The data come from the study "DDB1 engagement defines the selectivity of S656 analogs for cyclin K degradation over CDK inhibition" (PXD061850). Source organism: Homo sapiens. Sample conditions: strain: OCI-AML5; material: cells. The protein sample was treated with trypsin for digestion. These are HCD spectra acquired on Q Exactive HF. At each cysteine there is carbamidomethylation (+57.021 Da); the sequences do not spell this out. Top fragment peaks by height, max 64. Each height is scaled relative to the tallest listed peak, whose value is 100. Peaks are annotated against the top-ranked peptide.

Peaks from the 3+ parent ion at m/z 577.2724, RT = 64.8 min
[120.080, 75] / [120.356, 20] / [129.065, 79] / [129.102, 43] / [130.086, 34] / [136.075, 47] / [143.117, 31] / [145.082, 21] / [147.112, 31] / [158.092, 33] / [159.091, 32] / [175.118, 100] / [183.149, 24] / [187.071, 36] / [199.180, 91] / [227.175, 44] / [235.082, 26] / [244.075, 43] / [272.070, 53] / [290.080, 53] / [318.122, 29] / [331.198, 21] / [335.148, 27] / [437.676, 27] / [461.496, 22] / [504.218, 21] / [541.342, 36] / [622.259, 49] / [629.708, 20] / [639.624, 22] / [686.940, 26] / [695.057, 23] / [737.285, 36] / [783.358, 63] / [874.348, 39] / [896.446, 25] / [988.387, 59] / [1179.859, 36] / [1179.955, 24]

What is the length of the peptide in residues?
Its length is 14 residues.

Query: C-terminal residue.
Arginine, written R.

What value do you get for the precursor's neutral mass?
Neutral mass = 3 × (m/z − 1.00728) = 1728.795 Da.

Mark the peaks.
y1-NH3 = 158.092 | y1 = 175.118 | b2-H2O = 272.070 | b2 = 290.080 | y2-NH3 = 318.122 | y2 = 335.148 | y7 2+ = 437.676 | y5 = 622.259 | y6 = 737.285 | y7 = 874.348 | y8 = 988.387

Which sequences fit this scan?
ECILIINHDTGECR, probability 99%